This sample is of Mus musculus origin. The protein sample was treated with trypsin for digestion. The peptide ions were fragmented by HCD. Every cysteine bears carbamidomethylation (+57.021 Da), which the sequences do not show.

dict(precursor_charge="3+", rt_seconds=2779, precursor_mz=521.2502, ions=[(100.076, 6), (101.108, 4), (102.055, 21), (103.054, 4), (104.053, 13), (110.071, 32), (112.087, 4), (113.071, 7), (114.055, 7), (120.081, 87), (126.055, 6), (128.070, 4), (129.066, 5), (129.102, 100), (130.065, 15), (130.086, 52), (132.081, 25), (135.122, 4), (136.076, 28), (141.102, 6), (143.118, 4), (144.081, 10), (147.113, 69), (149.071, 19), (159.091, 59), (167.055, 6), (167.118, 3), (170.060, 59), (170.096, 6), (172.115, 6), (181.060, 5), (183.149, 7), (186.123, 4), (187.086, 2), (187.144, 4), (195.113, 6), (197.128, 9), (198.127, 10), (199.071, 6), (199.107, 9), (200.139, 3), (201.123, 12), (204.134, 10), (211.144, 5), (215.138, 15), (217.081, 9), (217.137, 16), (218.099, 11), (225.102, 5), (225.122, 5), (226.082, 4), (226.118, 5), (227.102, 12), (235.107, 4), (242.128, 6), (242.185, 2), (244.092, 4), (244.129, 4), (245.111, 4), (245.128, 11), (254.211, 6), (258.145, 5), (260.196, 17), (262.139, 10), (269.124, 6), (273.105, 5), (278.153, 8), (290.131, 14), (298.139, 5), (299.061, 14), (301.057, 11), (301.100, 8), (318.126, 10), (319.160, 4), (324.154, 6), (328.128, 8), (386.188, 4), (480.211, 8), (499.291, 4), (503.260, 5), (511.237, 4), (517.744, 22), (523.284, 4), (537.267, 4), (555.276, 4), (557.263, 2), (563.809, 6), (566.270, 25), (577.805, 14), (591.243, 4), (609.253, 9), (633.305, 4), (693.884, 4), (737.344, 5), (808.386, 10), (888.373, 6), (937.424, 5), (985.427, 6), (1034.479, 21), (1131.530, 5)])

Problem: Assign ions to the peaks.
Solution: 147.11 -> y1, 262.14 -> y2, 480.21 -> y4, 609.25 -> y5, 737.34 -> y6, 808.39 -> y7, 937.42 -> y8, 1034.48 -> y9, 517.74 -> y9(2+), 1131.53 -> y10, 566.27 -> y10(2+), 318.13 -> b2, 129.10 -> y1-H2O, 130.09 -> y1-NH3, 244.13 -> y2-H2O, 245.11 -> y2-NH3, 591.24 -> y5-H2O, 557.26 -> y10-H2O(2+), 290.13 -> a2, 298.14 -> PEA internal, 324.15 -> PPE internal, 523.28 -> PPEAK internal, 555.28 -> PEAKE internal, 101.11 -> imm. K, 102.06 -> imm. E, 104.05 -> imm. M, 159.09 -> imm. W

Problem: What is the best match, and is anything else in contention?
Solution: WMIPPEAKESMDK
Chance of being right: 99%

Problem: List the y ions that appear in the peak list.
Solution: y1, y2, y4, y5, y6, y7, y8, y9 and y10.

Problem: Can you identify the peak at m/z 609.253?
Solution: The ion y5 gives the peak at m/z 609.253; it corresponds to the last 5 residues (ESMDK), charge 1+.